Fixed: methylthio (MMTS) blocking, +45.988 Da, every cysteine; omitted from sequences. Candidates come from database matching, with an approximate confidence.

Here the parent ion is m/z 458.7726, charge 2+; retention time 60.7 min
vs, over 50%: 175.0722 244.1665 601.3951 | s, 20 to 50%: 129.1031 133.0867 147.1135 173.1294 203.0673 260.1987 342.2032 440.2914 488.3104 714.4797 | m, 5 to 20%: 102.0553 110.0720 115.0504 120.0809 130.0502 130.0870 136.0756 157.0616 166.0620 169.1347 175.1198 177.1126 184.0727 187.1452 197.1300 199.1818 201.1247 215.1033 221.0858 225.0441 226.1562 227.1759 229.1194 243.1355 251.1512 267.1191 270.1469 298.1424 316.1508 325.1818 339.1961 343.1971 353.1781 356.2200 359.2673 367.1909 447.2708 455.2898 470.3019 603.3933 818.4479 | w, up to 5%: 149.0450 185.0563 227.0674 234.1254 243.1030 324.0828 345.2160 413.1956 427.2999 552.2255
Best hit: DSILEVLK
Match probability: 0.99
Modifications: none; Molecular formula: C41H73N9O14; Calculated monoisotopic mass: 915.5277 Da; Matched intensity: 59%; Backbone bonds with an ion: 6 of 7; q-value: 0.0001; Protein: NADPH--cytochrome P450 reductase (NCP1, P16603); Protein's organism: Saccharomyces cerevisiae; Neutral mass: 915.531 Da; Residues whose order the peaks leave open: D1-S2
Identified fragments:
  601.3951 y5
  175.0722 a2
  714.4797 y6
  488.3104 y4
  260.1987 y2
  342.2032 int(LEV)
  147.1135 y1
  203.0673 b2
  129.1031 y1-18
  173.1294 int(SI-28)
  298.1424 b3-18
  359.2673 y3
  243.1355 int(LE)
  470.3019 y4-18
  356.2200 int(ILE)
  227.1759 int(IL)
  130.0870 y1-17
  455.2898 int(ILEV)
  229.1194 int(EV)
  199.1818 int(IL-28)
  201.1247 int(SI)
  102.0553 E immonium
  316.1508 b3
  185.0563 b2-18

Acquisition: The sample under study is from Saccharomyces cerevisiae. The study screens AMPylated (and phosphorylated) proteins in yeast mitochondria from wild-type cells and cells lacking the SelO-family AMPylase Fmp40. Percoll-purified mitochondria from both strains were analysed label-free, alongside Trx3-myc pull-downs from both backgrounds. A role for Atp16 serine 29 modification in ATP synthase coupling was then tested with point mutants. Percoll-gradient purified mitochondria from YPGlyA-grown cells, guanidine lysis, acetone precipitation, tryptic digestion; Evosep One with Orbitrap Exploris 480, DDA positive mode; searches include phosphoadenosine (HKSTY) and phosphorylation variable modifications. Sample details: material: mitochondria; method: Orbitrap Exploris 480, DDA positive mode. The enzyme used for digestion was trypsin.